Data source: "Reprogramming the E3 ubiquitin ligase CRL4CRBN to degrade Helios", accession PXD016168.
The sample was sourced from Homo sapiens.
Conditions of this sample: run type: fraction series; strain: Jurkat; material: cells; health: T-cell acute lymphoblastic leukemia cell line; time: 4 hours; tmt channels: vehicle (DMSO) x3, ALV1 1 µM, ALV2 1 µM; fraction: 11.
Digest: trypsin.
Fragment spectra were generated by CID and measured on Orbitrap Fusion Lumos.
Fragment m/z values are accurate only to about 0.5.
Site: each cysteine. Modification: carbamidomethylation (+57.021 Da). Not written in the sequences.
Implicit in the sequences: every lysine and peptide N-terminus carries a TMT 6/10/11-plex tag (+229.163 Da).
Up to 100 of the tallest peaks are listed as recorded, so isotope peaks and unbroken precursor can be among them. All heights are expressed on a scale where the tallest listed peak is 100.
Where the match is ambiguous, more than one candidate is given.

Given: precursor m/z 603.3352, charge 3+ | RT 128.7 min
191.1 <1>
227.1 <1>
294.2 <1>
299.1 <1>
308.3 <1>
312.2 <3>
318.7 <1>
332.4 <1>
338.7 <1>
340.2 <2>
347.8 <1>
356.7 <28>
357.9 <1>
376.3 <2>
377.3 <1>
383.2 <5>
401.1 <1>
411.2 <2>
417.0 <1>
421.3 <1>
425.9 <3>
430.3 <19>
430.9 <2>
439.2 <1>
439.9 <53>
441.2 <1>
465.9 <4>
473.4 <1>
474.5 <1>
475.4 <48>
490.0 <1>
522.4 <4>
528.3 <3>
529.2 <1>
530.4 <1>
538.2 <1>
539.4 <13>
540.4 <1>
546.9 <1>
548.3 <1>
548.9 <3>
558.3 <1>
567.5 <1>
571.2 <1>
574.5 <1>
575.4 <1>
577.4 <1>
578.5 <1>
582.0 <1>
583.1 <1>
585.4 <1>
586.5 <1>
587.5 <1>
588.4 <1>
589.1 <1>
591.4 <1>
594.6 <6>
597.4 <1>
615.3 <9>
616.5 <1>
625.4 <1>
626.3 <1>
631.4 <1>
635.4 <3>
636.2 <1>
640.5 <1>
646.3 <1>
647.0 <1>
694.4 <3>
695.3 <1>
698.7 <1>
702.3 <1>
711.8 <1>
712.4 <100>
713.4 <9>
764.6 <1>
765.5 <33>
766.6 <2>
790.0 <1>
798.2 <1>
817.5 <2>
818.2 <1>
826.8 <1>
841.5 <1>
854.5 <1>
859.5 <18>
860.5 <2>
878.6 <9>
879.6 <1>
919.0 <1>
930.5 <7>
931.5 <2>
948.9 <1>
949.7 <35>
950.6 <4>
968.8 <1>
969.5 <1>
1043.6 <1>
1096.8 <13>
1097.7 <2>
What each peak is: 712.4 y6, 439.9 b6(2+), 475.4 b7(2+), 949.7 b7, 765.5 b5, 356.7 y6(2+), 430.3 y7(2+), 859.5 y7, 1096.8 b8, 539.4 b3, 615.3 y5, 878.6 b6, 713.4 y6 M+1, 930.5 y8, 522.4 y9(2+), 465.9 y8(2+), 950.6 b7 M+1, 312.2 y2, 528.3 y4, 548.9 b8(2+), 694.4 y6-H2O, 635.4 y11(2+), 860.5 y7 M+1, 766.6 b5 M+1, 817.5 b13(2+), 1097.7 b8 M+1, 931.5 y8 M+1, 540.4 b3 M+1, 879.6 b6 M+1, 616.5 y5 M+1, 529.2 y4 M+1, 695.3 y6-H2O M+1
Proposed peptide: PVLPELAFPSSEHR
Assignment confidence: near certain, 99%
Other possibilities: none in contention
Chemical formula: C80[13C]4H131N20[15N]O23 | Mass error: +0.4 ppm | Explained intensity: 87% | Cleavages seen: 9 of 13 | Neutral mass: 1806.984 Da